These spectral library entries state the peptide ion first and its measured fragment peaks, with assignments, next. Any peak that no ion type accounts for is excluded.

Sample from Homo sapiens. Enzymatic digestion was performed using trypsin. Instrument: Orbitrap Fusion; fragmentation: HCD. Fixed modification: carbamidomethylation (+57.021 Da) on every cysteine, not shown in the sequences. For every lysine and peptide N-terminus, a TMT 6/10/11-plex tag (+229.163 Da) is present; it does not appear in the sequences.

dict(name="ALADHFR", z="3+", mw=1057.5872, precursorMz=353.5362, peaks=[
    (110.071,888,"H immonium"),
    (112.087,42,"R-NH3 immonium"),
    (120.081,169,"F immonium"),
    (158.092,95,"y1-NH3"),
    (175.119,426,"y1"),
    (225.098,54,"int. DH-CO"),
    (230.127,252,"y3 2+"),
    (230.170,387,"cleaved tag"),
    (253.093,151,"int. DH"),
    (257.139,76,"int. HF-CO"),
    (273.212,289,"a1"),
    (278.635,33,"y4-H2O 2+"),
    (285.134,92,"int. HF"),
    (287.640,38,"y4 2+"),
    (301.207,1000,"b1"),
    (305.161,150,"y2-NH3"),
    (314.153,32,"y5-H2O 2+"),
    (322.187,722,"y2"),
    (324.130,44,"int. ADH"),
    (347.532,43,"p-H2O 3+"),
    (386.296,211,"a2"),
    (400.161,31,"int. DHF"),
    (414.291,694,"b2"),
    (442.219,67,"y3-NH3"),
    (457.334,48,"a3"),
    (459.246,440,"y3"),
    (485.328,196,"b3"),
    (556.261,33,"y4-H2O"),
    (557.245,27,"y4-NH3"),
    (574.273,147,"y4"),
    (600.356,344,"b4"),
    (627.300,72,"y5-H2O"),
    (645.311,116,"y5"),
    (740.385,30,"y6-H2O"),
    (758.395,44,"y6")
])
Confidence: very strong, 99%

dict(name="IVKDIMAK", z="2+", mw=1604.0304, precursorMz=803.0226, peaks=[
    (230.170,1000,"cleaved tag"),
    (315.259,163,"a1"),
    (343.254,419,"b1"),
    (376.275,452,"y1"),
    (442.323,254,"b2"),
    (447.312,261,"y2"),
    (457.808,136,"b4 2+"),
    (578.353,239,"y3"),
    (579.869,116,"b6 2+"),
    (582.366,86,"y6 2+"),
    (615.391,60,"b7 2+"),
    (631.899,216,"y7 2+"),
    (691.438,618,"y4"),
    (771.588,53,"a3"),
    (788.457,49,"y5-H2O"),
    (794.021,137,"p-H2O 2+"),
    (799.581,196,"b3"),
    (806.464,298,"y5"),
    (914.608,761,"b4"),
    (999.696,56,"a5"),
    (1027.696,207,"b5"),
    (1158.734,231,"b6"),
    (1163.724,262,"y6"),
    (1229.769,245,"b7"),
    (1262.788,344,"y7")
])
Confidence: very strong, 99%

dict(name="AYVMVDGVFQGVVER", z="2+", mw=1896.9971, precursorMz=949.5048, peaks=[
    (120.080,60,"F immonium"),
    (175.119,310,"y1"),
    (230.170,467,"cleaved tag"),
    (273.212,197,"a1"),
    (301.207,425,"b1"),
    (386.202,42,"y3-NH3"),
    (403.229,42,"y3"),
    (436.276,110,"a2"),
    (464.270,482,"b2"),
    (535.343,90,"a3"),
    (559.320,65,"y5"),
    (563.339,438,"b3"),
    (666.385,40,"a4"),
    (687.380,52,"y6"),
    (694.380,351,"b4"),
    (793.448,164,"b5"),
    (817.428,38,"y7-NH3"),
    (834.452,76,"y7"),
    (908.475,479,"b6"),
    (940.502,62,"p-H2O 2+"),
    (941.006,130,"p-H2O 2+ isotope"),
    (965.496,197,"b7"),
    (973.518,40,"y9-NH3"),
    (990.537,1000,"y9"),
    (1036.568,54,"a8"),
    (1064.565,255,"b8"),
    (1088.538,39,"y10-NH3"),
    (1105.564,241,"y10"),
    (1204.633,232,"y11"),
    (1211.632,71,"b9"),
    (1335.672,396,"y12"),
    (1339.688,45,"b10"),
    (1396.723,45,"b11"),
    (1434.742,284,"y13"),
    (1495.785,40,"b12"),
    (1597.803,218,"y14"),
    (1723.880,55,"b14")
])
Confidence: very strong, 99%